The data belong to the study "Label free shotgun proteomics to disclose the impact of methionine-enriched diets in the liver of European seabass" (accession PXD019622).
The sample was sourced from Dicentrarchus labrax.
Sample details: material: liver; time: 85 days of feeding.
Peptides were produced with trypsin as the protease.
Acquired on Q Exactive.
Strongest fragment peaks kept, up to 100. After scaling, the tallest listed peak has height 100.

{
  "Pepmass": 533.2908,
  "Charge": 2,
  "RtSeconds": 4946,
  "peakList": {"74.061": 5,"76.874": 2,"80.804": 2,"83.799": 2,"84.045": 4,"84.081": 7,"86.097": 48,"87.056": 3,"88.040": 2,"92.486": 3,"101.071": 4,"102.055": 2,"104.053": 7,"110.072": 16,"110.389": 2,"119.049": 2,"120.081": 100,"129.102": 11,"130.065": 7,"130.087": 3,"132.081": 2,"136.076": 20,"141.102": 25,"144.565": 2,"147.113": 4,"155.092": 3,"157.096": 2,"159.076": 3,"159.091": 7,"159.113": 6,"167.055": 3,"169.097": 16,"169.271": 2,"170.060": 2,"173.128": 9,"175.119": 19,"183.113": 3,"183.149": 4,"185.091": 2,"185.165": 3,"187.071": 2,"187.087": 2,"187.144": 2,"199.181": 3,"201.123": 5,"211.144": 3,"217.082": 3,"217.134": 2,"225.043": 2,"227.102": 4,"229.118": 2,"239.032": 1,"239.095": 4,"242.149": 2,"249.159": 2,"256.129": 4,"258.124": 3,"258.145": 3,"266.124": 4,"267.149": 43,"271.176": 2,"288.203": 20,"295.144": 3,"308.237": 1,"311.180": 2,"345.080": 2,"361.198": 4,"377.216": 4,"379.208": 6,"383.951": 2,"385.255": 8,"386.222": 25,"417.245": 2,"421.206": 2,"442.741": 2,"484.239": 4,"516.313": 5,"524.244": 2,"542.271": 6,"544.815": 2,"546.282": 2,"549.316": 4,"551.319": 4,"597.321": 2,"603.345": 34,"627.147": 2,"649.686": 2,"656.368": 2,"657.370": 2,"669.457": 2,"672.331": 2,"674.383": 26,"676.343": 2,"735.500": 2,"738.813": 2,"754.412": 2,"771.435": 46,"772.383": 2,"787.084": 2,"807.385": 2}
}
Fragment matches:
175.119	y1+
288.203	y2+
417.245	y3+
516.313	y4+
603.345	y5+
674.383	y6+
771.435	y7+
386.222	y7++
295.144	b2+
271.176	y2-NH3+
656.368	y6-H2O+
754.412	y7-NH3+
377.216	y7-H2O++
267.149	a2+
141.102	int. PA-CO
159.076	int. AS
169.097	int. PA
201.123	int. VE-CO
229.118	int. VE
256.129	int. PAS
258.145	int. ASV
484.239	int. PASVE
597.321	int. PASVEI
84.045	immonium E-H2O
86.097	immonium L/I
102.055	immonium E
120.081	immonium F
Best candidate: FFPASVEIR
Est. probability: 99%
Precursor error: +1.5 ppm | Cleavages seen: 7 of 8 | Protein: Trans-1,2-dihydrobenzene-1,2-diol dehydrogenase (dhdh.2, A0A8P4K8B3) | Location: 128-136 | Taxon: Dicentrarchus labrax | Residues whose order the peaks leave open: none